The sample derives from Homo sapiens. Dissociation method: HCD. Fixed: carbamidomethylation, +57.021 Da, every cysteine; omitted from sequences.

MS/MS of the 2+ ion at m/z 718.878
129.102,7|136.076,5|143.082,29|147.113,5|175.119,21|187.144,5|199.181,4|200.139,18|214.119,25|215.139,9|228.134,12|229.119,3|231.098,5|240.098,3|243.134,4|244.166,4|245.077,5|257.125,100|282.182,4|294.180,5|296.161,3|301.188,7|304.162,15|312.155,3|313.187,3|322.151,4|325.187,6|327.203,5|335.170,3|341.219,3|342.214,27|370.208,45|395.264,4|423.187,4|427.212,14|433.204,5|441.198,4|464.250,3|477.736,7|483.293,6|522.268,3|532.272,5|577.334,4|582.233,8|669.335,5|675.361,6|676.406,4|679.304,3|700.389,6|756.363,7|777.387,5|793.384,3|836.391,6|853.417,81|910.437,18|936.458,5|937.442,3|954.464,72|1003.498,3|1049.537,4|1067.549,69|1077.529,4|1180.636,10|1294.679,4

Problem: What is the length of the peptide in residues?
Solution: The peptide is 12 residues long.

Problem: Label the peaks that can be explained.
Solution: 175.119 -> y1 | 304.162 -> y2 | 433.204 -> y3 | 532.272 -> y4 | 669.335 -> y5 | 756.363 -> y6 | 853.417 -> y7 | 427.212 -> y7²⁺ | 954.464 -> y8 | 477.736 -> y8²⁺ | 1067.549 -> y9 | 1180.636 -> y10 | 1294.679 -> y11 | 143.082 -> b1 | 257.125 -> b2 | 370.208 -> b3 | 483.293 -> b4 | 836.391 -> y7-NH3 | 936.458 -> y8-H2O | 937.442 -> y8-NH3 | 1049.537 -> y9-H2O | 240.098 -> b2-NH3 | 342.214 -> a3 | 187.144 -> int(IT-CO) | 200.139 -> int(NI-CO) | 215.139 -> int(IT) | 228.134 -> int(NI) | 229.119 -> int(VE) | 322.151 -> int(PSH) | 341.219 -> int(NII) | 679.304 -> int(PSHVEE)

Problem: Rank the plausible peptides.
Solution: (+43.01)-VNIITPSHVEER (confident, 99%)

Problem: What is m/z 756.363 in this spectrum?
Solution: The ion observed at m/z 756.363 is y6. It represents the last 6 residues (SHVEER), charge 1+.